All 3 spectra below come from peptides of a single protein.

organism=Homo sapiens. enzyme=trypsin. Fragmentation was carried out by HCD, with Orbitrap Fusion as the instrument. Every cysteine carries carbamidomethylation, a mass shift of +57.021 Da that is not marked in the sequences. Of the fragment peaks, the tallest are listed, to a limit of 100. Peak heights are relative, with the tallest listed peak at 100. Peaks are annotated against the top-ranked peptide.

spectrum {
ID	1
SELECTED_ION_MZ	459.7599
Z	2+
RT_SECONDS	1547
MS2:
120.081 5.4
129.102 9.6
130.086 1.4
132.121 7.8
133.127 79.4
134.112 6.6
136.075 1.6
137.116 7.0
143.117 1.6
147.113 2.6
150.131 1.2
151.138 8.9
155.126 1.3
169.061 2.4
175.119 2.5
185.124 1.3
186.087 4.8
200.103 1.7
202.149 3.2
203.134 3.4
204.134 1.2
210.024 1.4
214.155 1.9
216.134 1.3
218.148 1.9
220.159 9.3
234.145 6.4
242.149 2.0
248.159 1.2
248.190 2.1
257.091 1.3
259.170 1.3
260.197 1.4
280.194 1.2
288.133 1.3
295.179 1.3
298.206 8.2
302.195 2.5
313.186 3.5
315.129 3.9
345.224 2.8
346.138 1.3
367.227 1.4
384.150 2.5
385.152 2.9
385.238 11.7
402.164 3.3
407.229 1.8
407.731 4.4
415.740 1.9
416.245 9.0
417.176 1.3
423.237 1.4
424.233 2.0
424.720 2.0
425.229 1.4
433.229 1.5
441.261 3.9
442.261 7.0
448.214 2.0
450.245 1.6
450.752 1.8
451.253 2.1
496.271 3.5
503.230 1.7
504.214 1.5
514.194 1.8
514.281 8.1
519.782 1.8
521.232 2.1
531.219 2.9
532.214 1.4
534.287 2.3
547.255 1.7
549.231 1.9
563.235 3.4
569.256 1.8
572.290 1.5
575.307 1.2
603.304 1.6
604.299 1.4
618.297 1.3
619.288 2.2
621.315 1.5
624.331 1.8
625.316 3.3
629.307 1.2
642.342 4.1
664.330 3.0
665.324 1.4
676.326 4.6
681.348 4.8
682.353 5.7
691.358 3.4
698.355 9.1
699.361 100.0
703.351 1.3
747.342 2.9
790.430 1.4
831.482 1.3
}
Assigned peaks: 120.081: Imm-F, 133.127: y1-H2O, 134.112: y1-NH3, 151.138: y1, 186.087: int. GQ, 202.149: b2-H2O, 203.134: b2-NH3, 220.159: b2, 259.170: b3-H2O, 280.194: y2-H2O, 298.206: y2, 315.129: int. GQE, 367.227: y3-H2O, 385.238: y3, 402.164: int. GQES, 407.731: y7-NH3 2+, 416.245: y7 2+, 450.752: parent-H2O 2+, 496.271: y4-H2O, 514.281: y4, 534.287: b5, 603.304: b6-H2O, 621.315: b6, 624.331: y5-H2O, 625.316: y5-NH3, 642.342: y5, 681.348: y6-H2O, 699.361: y6, 831.482: y7
Leading candidate: SK[Label:2H(4)]GQESFK[Label:2H(4)] (99%)

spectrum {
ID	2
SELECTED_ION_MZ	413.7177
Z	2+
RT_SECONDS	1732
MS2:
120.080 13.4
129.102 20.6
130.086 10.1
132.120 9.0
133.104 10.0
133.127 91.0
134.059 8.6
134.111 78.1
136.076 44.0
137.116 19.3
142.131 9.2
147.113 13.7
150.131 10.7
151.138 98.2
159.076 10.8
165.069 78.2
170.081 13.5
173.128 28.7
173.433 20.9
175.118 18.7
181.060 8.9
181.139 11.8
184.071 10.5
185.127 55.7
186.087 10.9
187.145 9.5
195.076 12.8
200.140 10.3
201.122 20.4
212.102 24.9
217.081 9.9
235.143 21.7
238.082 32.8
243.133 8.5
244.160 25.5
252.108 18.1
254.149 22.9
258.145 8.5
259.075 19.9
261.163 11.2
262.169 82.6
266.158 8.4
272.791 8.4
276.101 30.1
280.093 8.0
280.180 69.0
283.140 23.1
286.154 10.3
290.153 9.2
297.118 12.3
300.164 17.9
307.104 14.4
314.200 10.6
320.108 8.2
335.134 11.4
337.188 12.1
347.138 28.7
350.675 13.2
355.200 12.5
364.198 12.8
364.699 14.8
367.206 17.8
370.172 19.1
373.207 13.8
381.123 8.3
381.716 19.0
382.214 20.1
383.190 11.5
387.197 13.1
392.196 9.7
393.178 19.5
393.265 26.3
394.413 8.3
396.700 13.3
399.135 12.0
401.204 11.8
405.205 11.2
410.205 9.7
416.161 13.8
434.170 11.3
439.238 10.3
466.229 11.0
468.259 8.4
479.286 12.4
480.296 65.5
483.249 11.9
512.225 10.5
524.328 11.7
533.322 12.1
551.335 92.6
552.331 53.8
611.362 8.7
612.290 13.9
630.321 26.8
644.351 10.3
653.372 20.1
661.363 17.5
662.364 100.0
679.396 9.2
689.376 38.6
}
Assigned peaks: 133.127: y1-H2O, 134.111: y1-NH3, 151.138: y1, 212.102: b2-CH4SO, 259.075: b2-NH3, 262.169: y2-H2O, 276.101: b2, 280.180: y2, 283.140: b3-CH4SO, 347.138: b3, 370.172: b4-CH4SO, 381.716: parent-CH4SO 2+, 393.265: y3, 401.204: int. ASIE, 405.205: parent-NH3 2+, 416.161: b4-H2O, 434.170: b4, 480.296: y4, 533.322: y5-H2O, 551.335: y5, 662.364: y6-NH3, 679.396: y6
Leading candidate: M[Oxidation]QASIEK[Label:2H(4)] (99%)

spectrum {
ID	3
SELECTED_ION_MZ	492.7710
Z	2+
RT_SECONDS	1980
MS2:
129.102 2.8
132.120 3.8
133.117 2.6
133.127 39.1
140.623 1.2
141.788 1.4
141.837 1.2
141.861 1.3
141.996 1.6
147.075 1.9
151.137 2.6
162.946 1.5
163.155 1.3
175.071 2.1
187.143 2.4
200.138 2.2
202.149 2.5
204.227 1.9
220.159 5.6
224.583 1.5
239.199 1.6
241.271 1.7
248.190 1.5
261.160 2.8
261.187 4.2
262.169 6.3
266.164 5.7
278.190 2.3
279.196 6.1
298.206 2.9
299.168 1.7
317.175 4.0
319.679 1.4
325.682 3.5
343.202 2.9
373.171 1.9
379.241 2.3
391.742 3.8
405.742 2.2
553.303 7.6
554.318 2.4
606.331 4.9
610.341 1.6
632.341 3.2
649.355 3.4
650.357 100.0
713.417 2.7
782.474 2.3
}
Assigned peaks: 175.071: a2, 202.149: int. SK[Label:2H(4)]-H2O, 220.159: int. SK[Label:2H(4)], 278.190: y2, 317.175: b3-H2O, 325.682: y6 2+, 373.171: int. PSST, 379.241: y3, 391.742: y7 2+, 553.303: y5, 632.341: y6-H2O, 650.357: y6, 782.474: y7
Leading candidate: DSK[Label:2H(4)]PSSTPR[Label:13C(6)] (99%)

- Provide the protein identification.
  Nucleophosmin (NPM1, P06748).

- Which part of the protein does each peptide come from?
  DSKPSSTPR (213-221), SKGQESFK (222-229), MQASIEK (251-257).

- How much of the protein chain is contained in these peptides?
  8% coverage, from 24 of 294 residues.